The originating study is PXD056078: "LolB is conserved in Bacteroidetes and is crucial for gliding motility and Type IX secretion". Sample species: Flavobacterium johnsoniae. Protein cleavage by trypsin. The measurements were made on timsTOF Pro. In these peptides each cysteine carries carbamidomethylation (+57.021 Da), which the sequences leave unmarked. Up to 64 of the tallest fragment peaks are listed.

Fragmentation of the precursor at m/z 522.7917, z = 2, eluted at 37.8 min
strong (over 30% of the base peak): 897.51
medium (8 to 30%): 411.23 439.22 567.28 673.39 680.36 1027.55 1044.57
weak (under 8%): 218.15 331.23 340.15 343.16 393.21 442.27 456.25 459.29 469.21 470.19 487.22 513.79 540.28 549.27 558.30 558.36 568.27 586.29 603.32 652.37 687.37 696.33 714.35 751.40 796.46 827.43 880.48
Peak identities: 218.15 (y2), 331.23 (y3), 340.15 (int. Q[Ammonia-loss]LD), 343.16 (int. DVQ), 439.22 (int. Q[Ammonia-loss]LDV), 442.27 (y4-17), 456.25 (int. LDVQ), 459.29 (y4), 469.21 (b4-18), 470.19 (b4-17), 487.22 (b4), 513.79 (precursor-18^2+), 558.30 (a5), 558.36 (y5), 568.27 (b5-18), 586.29 (b5), 673.39 (y6), 696.33 (b6-18), 714.35 (b6), 827.43 (b7), 880.48 (y8-17), 897.51 (y8), 1044.57 (precursor)
Likeliest peptide: FQ[Ammonia-loss]LDVQIAK
Posterior probability: 70%
Other possibilities: none in contention
Measured neutral mass: 1043.569 Da